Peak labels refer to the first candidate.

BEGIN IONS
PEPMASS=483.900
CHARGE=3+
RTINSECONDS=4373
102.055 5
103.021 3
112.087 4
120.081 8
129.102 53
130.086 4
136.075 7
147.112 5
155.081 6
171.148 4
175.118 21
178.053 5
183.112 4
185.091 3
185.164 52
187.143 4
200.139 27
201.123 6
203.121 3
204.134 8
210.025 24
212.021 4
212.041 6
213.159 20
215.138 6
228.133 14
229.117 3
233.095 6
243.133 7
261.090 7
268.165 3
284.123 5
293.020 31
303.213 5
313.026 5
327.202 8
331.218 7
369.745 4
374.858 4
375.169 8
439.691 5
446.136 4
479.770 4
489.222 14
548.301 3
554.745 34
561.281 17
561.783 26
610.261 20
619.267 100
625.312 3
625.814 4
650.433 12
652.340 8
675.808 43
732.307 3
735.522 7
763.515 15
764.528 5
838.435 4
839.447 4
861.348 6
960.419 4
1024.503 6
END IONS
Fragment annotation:
175.12: y1 +R
331.22: y2 +R
375.17: y5²⁺ +EC(cam)E
439.69: y6²⁺ +E
489.22: y7²⁺ +V
554.75: y8²⁺ +M
619.27: y9²⁺ +E
675.81: y10²⁺ +L
213.16: b2 +VL
732.31: y5-NH3
861.35: y6-NH3
960.42: y7-NH3
610.26: y9-H2O²⁺
185.16: a2
201.12: internal VE-CO
215.14: internal LE-CO
229.12: internal VE
233.10: internal EM-CO
243.13: internal LE
261.09: internal EM
102.06: Imm-E
112.09: Imm-R-NH3
Interpretation: VLEMVEEC(cam)ERR
Probability correct: 0.99
Not ruled out: -
Share of listed intensity explained: 50%
Cleavages seen: 8 of 10
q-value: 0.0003
Species: Homo sapiens
Precursor neutral mass: 1448.678 Da
Stretches of unproven order: E7-E9

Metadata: Species in the dataset: Homo sapiens and Mus musculus. Proteolysis: trypsin. The spectra were recorded on Q Exactive.